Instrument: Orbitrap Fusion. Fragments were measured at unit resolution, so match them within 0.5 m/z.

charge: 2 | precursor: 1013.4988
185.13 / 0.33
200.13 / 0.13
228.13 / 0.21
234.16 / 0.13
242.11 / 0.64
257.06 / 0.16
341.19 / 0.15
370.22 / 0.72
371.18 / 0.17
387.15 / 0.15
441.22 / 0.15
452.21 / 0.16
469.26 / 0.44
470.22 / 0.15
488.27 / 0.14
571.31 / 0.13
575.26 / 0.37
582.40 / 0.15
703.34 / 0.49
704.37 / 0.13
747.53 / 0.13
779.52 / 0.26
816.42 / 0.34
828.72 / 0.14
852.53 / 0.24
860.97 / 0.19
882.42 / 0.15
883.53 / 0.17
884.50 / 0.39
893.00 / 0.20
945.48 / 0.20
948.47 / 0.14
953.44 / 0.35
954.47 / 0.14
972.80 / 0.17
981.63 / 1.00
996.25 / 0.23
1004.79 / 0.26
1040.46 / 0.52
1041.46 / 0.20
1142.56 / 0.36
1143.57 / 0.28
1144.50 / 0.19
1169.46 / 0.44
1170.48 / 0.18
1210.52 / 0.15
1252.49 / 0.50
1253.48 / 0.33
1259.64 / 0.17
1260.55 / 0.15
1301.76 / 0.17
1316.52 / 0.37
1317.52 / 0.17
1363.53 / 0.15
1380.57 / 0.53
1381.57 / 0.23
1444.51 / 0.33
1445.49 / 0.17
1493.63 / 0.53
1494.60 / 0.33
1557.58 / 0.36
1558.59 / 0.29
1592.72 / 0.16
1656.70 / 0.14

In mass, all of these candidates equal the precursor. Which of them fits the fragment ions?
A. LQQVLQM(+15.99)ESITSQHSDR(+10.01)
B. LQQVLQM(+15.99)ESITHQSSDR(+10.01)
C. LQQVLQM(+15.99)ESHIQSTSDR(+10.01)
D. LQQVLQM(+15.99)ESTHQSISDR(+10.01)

Answer: C

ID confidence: 0.99
Explained peaks: 185.13 is y1, 242.11 is b2, 370.22 is b3, 371.18 is b3 iso1, 387.15 is y3, 441.22 is a4, 452.21 is b4-NH3, 469.26 is b4, 488.27 is y4, 575.26 is y5, 582.40 is b5, 703.34 is y6, 704.37 is y6 iso1, 779.52 is y13^2, 816.42 is y7, 893.00 is y15^2, 953.44 is y8, 954.47 is y8 iso1, 1004.79 is parent-H2O^2, 1040.46 is y9, 1041.46 is y9 iso1, 1169.46 is y10, 1170.48 is y10 iso1, 1210.52 is b10, 1316.52 is y11, 1317.52 is y11 iso1, 1444.51 is y12, 1445.49 is y12 iso1, 1557.58 is y13, 1558.59 is y13 iso1, 1656.70 is y14